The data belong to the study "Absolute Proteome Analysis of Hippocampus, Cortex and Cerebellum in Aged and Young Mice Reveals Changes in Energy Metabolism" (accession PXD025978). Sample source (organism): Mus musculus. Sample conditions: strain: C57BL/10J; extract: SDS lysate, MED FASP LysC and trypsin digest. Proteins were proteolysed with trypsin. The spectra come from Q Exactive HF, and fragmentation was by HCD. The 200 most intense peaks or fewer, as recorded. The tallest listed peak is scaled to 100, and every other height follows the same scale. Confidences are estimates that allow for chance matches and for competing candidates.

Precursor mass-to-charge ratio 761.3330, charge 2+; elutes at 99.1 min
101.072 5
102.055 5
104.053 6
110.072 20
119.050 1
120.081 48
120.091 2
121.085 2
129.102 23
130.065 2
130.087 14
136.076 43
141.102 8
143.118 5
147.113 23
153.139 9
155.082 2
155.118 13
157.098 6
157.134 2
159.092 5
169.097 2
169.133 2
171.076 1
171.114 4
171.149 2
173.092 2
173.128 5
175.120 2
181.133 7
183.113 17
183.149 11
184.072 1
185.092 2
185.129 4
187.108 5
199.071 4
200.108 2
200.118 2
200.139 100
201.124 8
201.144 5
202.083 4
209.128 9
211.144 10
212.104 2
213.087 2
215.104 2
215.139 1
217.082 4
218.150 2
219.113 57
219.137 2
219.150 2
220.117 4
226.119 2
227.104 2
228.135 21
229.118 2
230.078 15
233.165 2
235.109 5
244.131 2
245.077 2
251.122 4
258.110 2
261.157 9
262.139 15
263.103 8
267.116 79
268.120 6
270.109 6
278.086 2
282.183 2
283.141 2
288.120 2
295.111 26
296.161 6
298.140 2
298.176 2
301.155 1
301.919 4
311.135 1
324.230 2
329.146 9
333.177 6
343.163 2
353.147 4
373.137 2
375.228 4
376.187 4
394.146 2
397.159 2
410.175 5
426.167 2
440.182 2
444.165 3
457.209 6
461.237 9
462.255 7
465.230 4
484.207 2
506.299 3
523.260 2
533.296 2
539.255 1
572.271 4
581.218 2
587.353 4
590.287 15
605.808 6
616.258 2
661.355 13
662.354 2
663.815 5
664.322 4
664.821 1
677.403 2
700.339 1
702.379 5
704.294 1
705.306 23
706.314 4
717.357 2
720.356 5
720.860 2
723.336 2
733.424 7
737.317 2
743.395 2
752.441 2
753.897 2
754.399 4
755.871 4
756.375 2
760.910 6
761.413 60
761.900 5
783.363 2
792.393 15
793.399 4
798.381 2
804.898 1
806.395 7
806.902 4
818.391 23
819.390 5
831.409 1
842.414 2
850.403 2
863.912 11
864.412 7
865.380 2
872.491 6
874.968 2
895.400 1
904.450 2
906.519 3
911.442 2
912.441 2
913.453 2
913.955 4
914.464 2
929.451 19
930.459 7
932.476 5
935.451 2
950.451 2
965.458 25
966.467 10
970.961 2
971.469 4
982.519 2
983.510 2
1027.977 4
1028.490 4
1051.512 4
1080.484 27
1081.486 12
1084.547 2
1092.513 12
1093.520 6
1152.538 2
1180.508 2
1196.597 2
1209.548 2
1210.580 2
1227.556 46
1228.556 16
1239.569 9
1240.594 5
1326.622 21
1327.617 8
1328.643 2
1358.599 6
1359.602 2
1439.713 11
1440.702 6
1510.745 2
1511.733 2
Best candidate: YMFDFLDEQADK
Estimated probability: 99%
Mods: none
Formula: C69H96N14O23S
Calculated monoisotopic mass: 1520.6493 Da
Error: +1.4 ppm
Matched intensity: 37%
Bonds covered: 10 of 11
Precursor neutral mass: 1520.651 Da
Residues whose order the peaks leave open: D7-E8
Assigned peaks:
m/z 101.07: imm Q
m/z 102.06: imm E
m/z 104.05: imm M
m/z 120.08: imm F
m/z 121.09: imm F isotope
m/z 129.10: y1-H2O
m/z 130.09: y1-NH3
m/z 136.08: imm Y
m/z 147.11: y1
m/z 244.13: y2-H2O
m/z 262.14: y2
m/z 267.12: a2
m/z 268.12: a2 isotope
m/z 295.11: b2
m/z 311.14: int. EQA-H2O
m/z 329.15: int. EQA
m/z 333.18: y3
m/z 373.14: int. DEQ
m/z 376.19: int. DFL
m/z 394.15: int. MFD
m/z 410.18: int. FDF
m/z 461.24: y4
m/z 572.27: y5-H2O
m/z 705.31: y6
m/z 706.31: y6 isotope
m/z 818.39: y7
m/z 819.39: y7 isotope
m/z 965.46: y8
m/z 966.47: y8 isotope
m/z 1080.48: y9
m/z 1081.49: y9 isotope
m/z 1209.55: y10-H2O
m/z 1227.56: y10
m/z 1228.56: y10 isotope
m/z 1358.60: y11
m/z 1359.60: y11 isotope
Probably mixed in: NINDVDTALSFYHMAGASLDK (3+, m/z 761.37): b2 228.14, y4 462.26, y5 533.30, y7 661.36, y8 792.39, y9 929.45, y10 1092.51, y12 1326.62, y14 1510.75